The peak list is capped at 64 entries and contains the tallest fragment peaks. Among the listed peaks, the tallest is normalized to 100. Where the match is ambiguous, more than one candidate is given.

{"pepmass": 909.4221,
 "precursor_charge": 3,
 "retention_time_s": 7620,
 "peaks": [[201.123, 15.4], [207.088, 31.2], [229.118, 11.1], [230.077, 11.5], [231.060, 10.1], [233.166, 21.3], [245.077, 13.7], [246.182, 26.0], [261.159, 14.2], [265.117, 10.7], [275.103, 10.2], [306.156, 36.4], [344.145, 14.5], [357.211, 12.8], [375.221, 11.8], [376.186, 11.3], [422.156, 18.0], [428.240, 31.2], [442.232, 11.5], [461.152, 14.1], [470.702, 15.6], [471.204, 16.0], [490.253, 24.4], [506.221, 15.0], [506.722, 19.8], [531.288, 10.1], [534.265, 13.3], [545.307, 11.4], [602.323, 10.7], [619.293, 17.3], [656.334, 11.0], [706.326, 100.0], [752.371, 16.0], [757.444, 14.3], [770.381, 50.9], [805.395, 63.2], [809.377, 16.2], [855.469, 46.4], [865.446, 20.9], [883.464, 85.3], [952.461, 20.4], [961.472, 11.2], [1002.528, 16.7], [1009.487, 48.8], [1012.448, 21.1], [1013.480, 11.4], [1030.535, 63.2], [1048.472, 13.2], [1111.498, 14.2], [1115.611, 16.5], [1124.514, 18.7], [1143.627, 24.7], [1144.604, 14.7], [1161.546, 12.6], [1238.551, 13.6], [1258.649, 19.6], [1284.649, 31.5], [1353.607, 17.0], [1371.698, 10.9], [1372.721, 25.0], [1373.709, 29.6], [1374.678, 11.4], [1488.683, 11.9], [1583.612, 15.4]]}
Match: EELRQNIFLDDDNDGFVSEDEVK, 99%
Modified residues: none; Error: +3.3 ppm; Explained intensity: 62%; Backbone bonds with an ion: 16 of 22; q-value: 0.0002; Precursor neutral mass: 2725.244 Da
Matched peaks:
- 201.123: internal LD-CO
- 229.118: internal LD
- 230.077: internal DN
- 231.060: internal DD
- 233.166: internal IF-CO
- 245.077: internal ED
- 246.182: y2
- 261.159: internal IF
- 344.145: internal LDD
- 357.211: y3-H2O
- 375.221: y3
- 376.186: internal FLD
- 442.232: b7++
- 461.152: internal SEDE
- 490.253: y4
- 619.293: y5
- 656.334: b5
- 706.326: y6
- 752.371: b6-H2O
- 770.381: b6
- 805.395: y7
- 855.469: a7
- 865.446: b7-H2O
- 883.464: b7
- 952.461: y8
- 1009.487: y9
- 1030.535: b8
- 1124.514: y10
- 1143.627: b9
- 1238.551: y11
- 1258.649: b10
- 1488.683: b12
- 1583.612: y14

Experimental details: Species listed for the study: Caenorhabditis elegans and Homo sapiens. Proteolytic enzyme: trypsin. Acquisition: HCD on Q Exactive HF.